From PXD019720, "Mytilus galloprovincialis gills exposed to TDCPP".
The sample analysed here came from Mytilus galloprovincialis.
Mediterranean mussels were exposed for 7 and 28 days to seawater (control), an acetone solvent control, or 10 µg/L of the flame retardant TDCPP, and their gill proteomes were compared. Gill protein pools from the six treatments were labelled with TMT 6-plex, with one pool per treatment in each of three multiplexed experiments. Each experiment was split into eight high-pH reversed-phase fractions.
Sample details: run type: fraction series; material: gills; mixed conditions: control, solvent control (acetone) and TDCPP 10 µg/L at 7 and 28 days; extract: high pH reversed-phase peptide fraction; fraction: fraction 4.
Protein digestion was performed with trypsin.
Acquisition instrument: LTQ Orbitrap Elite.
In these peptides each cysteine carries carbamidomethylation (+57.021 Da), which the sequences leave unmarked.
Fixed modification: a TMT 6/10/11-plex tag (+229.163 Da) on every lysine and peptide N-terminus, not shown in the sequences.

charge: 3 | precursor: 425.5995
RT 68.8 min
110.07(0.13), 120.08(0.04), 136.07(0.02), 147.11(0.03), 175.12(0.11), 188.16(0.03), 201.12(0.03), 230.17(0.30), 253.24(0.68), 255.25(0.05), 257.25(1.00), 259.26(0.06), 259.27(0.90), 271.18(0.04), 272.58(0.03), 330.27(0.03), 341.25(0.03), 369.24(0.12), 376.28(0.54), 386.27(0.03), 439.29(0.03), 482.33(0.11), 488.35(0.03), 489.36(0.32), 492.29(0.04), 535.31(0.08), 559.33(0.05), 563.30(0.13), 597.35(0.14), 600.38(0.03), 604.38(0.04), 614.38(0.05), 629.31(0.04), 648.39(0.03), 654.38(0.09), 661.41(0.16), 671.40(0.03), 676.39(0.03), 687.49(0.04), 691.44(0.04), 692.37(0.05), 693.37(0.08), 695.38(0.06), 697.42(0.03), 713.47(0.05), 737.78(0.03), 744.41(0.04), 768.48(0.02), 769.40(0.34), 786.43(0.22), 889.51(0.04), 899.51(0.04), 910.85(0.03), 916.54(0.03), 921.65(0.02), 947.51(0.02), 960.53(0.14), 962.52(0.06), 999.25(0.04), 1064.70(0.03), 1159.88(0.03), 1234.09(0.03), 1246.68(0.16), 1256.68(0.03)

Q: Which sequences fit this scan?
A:
1. RLDGDLK (confidence 99%)

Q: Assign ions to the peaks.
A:
  376.28 y1
  769.40 b5-NH3
  489.36 y2
  230.17 whole tag
  786.43 b5
  661.41 y4
  597.35 b3-NH3
  482.33 b2-NH3
  654.38 b4-NH3
  614.38 b3
  899.51 b6
  889.51 y6
  604.38 y3
  386.27 b1
  671.40 b4

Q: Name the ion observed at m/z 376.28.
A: It is y1 at m/z 376.28: the last residue (K), charge 1+.

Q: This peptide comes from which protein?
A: Sacsin (MGAL_10B083852, A0A8B6CXM4), residues 4665 to 4671; it is shared, with other genes numbering 4.

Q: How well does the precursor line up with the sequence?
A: The calculated m/z is 425.5993, so the error is +0.5 ppm.

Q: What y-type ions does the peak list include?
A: y1, y2, y3, y4 and y6.